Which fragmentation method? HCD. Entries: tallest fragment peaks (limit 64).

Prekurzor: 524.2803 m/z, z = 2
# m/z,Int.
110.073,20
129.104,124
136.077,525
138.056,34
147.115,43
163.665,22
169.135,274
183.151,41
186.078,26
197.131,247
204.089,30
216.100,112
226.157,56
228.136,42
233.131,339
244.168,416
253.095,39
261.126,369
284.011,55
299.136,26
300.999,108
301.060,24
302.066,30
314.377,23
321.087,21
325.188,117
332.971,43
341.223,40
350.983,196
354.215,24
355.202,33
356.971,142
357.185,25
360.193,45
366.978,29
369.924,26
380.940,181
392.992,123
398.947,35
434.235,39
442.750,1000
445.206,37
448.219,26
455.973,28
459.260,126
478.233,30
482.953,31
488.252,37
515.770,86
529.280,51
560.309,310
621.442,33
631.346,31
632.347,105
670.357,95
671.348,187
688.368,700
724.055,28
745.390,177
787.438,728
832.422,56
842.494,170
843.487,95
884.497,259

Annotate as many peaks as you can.
147.115	y1
244.168	y2
459.260	y4
560.309	y5
688.368	y6
787.438	y7
884.497	y8
442.750	y8^2
261.126	b2
360.193	b3
488.252	b4
129.104	y1-H2O
226.157	y2-H2O
354.215	y3-H2O
355.202	y3-NH3
670.357	y6-H2O
671.348	y6-NH3
434.235	y8-NH3^2
233.131	a2
515.770	precursor-NH3^2
169.135	internal-PV-CO
197.131	internal-PV
216.100	internal-SQ
228.136	internal-VQ
325.188	internal-PVQ
445.206	internal-QTSQ
136.077	imm. Y

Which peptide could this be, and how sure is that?
YPVQTSQPK (99%)

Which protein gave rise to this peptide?
Tumor necrosis factor receptor superfamily member 8 (TNFRSF8, P28908), residues 424 to 432.